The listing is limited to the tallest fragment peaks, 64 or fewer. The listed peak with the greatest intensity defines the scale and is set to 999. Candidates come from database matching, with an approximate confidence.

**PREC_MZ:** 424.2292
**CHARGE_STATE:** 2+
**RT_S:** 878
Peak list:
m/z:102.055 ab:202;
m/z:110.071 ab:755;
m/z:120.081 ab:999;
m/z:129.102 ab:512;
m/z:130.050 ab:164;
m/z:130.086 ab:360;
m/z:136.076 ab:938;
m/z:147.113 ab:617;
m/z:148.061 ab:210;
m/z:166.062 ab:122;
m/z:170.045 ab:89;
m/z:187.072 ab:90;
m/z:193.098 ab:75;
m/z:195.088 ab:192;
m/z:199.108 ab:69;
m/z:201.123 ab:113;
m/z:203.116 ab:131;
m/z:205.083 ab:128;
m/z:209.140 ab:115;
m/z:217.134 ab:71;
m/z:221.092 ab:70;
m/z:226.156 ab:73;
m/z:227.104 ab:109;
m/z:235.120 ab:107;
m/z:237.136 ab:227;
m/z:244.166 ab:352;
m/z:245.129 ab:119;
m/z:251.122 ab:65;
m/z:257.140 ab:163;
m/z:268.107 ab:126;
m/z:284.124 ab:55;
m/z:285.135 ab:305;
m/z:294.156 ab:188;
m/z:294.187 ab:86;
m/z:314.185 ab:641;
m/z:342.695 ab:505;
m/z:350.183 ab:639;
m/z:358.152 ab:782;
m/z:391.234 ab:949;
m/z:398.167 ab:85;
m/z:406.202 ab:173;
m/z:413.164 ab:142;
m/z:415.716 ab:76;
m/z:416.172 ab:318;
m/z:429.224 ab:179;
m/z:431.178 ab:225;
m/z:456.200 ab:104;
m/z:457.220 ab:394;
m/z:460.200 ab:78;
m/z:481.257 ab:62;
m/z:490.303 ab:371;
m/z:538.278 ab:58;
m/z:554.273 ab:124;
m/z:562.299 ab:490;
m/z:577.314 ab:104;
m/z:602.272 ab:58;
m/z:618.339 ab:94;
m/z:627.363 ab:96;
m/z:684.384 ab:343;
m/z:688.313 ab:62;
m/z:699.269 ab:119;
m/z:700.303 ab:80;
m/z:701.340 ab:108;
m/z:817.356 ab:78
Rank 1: YGHVPFK
P(correct): 99%
PTMs: none; Precursor error: +5.9 ppm; Protein: Chromosome segregation protein (Celly_2408, F0RHF9); Taxon: Cellulophaga lytica
Labelled peaks: 120.081 = Imm-F, 391.234 = y3, 136.076 = Imm-Y, 358.152 = b3, 110.071 = Imm-H, 314.185 = y5++, 147.113 = y1, 129.102 = y1-H2O, 342.695 = y6++, 457.220 = b4, 490.303 = y4, 130.086 = y1-NH3, 684.384 = y6, 237.136 = internal HV, 195.088 = internal GH, 294.156 = internal GHV, 429.224 = a4, 554.273 = b5, 245.129 = internal PF, 209.140 = internal HV-CO, 701.340 = b6, 627.363 = y5, 415.716 = parent-NH3++, 193.098 = a2, 217.134 = internal PF-CO, 221.092 = b2, 481.257 = internal HVPF

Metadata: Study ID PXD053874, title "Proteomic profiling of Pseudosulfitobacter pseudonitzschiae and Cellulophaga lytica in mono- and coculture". Organisms in this study: Cellulophaga lytica and Pseudosulfitobacter pseudonitzschiae. Sample details: material: cells from agar colonies; medium: RMAR agar (1.2% agar). Proteolysis was carried out with trypsin. Mass spectrometer Orbitrap Exploris 480, fragmentation HCD.